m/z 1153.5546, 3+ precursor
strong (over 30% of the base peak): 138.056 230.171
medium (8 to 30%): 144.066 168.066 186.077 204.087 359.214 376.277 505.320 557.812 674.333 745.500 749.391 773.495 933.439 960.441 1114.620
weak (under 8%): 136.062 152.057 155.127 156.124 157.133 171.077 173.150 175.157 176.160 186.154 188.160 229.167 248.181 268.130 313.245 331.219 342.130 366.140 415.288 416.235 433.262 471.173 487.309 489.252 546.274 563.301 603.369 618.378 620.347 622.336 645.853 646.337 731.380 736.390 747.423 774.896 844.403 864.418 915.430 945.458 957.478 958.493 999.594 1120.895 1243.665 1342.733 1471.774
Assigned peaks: {"376.277": "y(1)+ +K[TMT6plex]", "505.320": "y(2)+ +E", "620.347": "y(3)+ +D", "749.391": "y(4)+ +E", "864.418": "y(5)+ +D", "359.214": "b(1)+ +[TMT6plex]-E", "416.235": "b(2)+ +G", "773.495": "b(3)+ +K[TMT6plex]", "999.594": "b(5)+ +PE", "1114.620": "b(6)+ +D", "557.812": "b(6)++", "1243.665": "b(7)+ +E", "622.336": "b(7)++", "1342.733": "b(8)+ +V", "1471.774": "b(9)+ +E", "736.390": "b(9)++", "487.309": "y(2)-H2O+", "731.380": "y(4)-H2O+", "933.439": "y(6)-H3PO4+", "645.853": "y(7)-H3PO4++", "774.896": "y(9)-H3PO4++", "945.458": "y(12)-H3PO4++", "331.219": "a(1)+", "745.500": "a(3)+", "1120.895": "p-H3PO4+++", "342.130": "int(PED)", "471.173": "int(PEDE)", "957.478": "int(PEDEEK[TMT6plex])", "230.171": "whole tag", "958.493": "int(PEDEEK[TMT6plex]) 13C"}
Best hit: [TMT6plex]-EGK[TMT6plex]PEDEVEPEDEEK[TMT6plex]S[Phospho]DEDEK[TMT6plex]
Reliability: 0.99
Mods: a TMT 6/10/11-plex tag on the N-terminus, a TMT 6/10/11-plex tag on K3, a TMT 6/10/11-plex tag on K15, phosphorylation on S16 and a TMT 6/10/11-plex tag on K21; Chemical formula: C131[13C]16H233N28[15N]4O60P; Mass error: +2.9 ppm; Source protein: Transcription elongation factor A protein-like 3 (Tceal3, Q8R0A5); Species: Mus musculus; Residues whose order the peaks leave open: P4-E5, P10-S16

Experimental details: The sample was sourced from Mus musculus. Conditions of this sample: strain: C57BL/6J; material: pancreatic islets.